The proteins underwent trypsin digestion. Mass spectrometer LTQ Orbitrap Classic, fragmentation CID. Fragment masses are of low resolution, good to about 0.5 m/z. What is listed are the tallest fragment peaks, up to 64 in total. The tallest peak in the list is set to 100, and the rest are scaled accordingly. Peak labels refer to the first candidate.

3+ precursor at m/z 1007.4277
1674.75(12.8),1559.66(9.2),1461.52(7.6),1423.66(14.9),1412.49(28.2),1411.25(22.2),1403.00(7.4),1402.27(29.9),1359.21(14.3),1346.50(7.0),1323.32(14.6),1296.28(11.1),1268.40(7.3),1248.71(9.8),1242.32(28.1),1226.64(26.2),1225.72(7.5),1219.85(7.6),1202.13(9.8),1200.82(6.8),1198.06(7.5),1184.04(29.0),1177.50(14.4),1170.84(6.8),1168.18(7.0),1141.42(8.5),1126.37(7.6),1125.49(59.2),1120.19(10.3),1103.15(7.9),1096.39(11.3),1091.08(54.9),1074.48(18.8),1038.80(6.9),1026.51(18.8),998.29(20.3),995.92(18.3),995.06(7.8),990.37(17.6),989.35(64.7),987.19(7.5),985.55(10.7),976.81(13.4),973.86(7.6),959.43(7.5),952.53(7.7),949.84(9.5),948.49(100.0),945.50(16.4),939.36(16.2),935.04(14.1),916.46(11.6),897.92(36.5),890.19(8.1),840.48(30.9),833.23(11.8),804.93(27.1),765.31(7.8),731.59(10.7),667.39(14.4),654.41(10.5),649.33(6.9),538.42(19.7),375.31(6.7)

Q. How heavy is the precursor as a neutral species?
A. It is 3019.261 Da, since (m/z − 1.00728) × 3 gives that value.

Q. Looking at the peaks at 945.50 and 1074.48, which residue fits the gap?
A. Subtraction gives 128.98, which matches the residue mass of glutamate (E) (129.04).

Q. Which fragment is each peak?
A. 375.31 y3+ +AER, 538.42 y4+ +Y, 667.39 y5+ +E, 945.50 y7+ +DY, 1074.48 y8+ +E, 1346.50 y11+ +GSQ, 1461.52 y12+ +D, 731.59 y12++, 804.93 y13++ +F, 897.92 y15++ +GE, 948.49 y16++ +T, 998.29 y17++ +V, 1091.08 y18++ +W, 1184.04 y20++ +GE, 1248.71 y21++ +E, 1411.25 y24++ +PDL, 654.41 b6+, 840.48 b8+ +GE, 1026.51 b9+ +W, 1125.49 b10+ +V, 1226.64 b11+ +T, 1559.66 b14+ +GEF, 1674.75 b15+ +D, 973.86 b18++ +GSQ, 1038.80 b19++ +E, 1096.39 b20++ +D, 1177.50 b21++ +Y, 1242.32 b22++ +E, 1359.21 b24++ +YA, 1423.66 b25++ +E, 649.33 y5-H2O+, 1296.28 y22-H2O++, 1402.27 y24-H2O++, 1126.37 b10+ M+1

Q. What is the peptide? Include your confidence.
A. AQPDLEGEWVTGEFDGSQEDYEYAER [0.99]

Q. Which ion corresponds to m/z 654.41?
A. The ion b6+ gives the peak at m/z 654.41; it corresponds to the first 6 residues (AQPDLE), charge 1+.